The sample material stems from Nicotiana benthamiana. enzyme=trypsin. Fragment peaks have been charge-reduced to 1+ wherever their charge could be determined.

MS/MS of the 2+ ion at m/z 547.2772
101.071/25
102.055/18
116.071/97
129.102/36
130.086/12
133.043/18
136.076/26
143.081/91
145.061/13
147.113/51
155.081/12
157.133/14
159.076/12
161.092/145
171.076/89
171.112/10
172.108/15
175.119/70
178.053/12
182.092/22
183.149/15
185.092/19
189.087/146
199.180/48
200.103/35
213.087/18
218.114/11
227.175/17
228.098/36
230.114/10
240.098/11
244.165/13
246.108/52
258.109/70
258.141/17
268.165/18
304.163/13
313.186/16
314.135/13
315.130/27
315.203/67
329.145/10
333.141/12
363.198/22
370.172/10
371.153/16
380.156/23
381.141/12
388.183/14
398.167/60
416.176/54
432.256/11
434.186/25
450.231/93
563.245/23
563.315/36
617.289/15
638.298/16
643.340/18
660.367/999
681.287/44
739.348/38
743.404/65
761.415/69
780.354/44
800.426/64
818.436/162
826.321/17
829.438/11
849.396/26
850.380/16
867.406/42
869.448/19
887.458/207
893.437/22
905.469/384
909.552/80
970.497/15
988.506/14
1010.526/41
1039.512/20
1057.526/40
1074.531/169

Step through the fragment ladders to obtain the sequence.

The 2+ precursor ion, m/z 547.2772, has neutral mass 1092.540 Da.

y series from the C-terminal end, starting value H2O + H+ (19.018):
y1 175.119: +156.101 = R
y3 363.198: +188.079 = tentatively G + M, or S + T, order unknown
y4 450.231: +87.033 = S
y5 563.315: +113.084 = L/I
y6 660.367: +97.052 = P
y7 761.415: +101.048 = T
y8 818.436: +57.021 = G
y9 905.469: +87.033 = S
The whole peptide (MH+) lies 188.08 above the last y ion, matching tentatively G + M, or S + T, order unknown

b ladder (N-terminus first), start = proton (1.007):
b2 189.087: +188.080 = tentatively G + M, or S + T, order unknown
b4 333.141: +144.054 = tentatively G + S, order unknown
b5 434.186: +101.045 = T

That gives <gap 188.080>SGTPLS<gap 188.079>R; these steps do not settle the rest. Leu and Ile weigh the same, so both are written L.

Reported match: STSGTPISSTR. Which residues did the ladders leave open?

Gap 188.080 -> ST (188.080)
Gap 188.079 -> ST (188.080)
Its calculated mass is 1092.541 Da, and the precursor gives 1092.540.

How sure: 99%
Fragment matches:
| m/z | ion |
|---|---|
| 660.367 | y6 |
| 905.469 | y9 |
| 887.458 | y9-H2O |
| 818.436 | y8 |
| 189.087 | b2 |
| 161.092 | a2 |
| 450.231 | y4 |
| 171.076 | b2-H2O |
| 258.109 | b3-H2O |
| 175.119 | y1 |
| 761.415 | y7 |
| 743.404 | y7-H2O |
| 800.426 | y8-H2O |
| 416.176 | b5-H2O |
| 246.108 | TSG internal |
| 563.315 | y5 |
| 228.098 | TSG-H2O internal |
| 315.130 | b4-H2O |
| 434.186 | b5 |
| 363.198 | y3 |
| 643.340 | y6-NH3 |
| 988.506 | y10-H2O |
| 145.061 | SG internal |
| 159.076 | GT internal |
| 333.141 | b4 |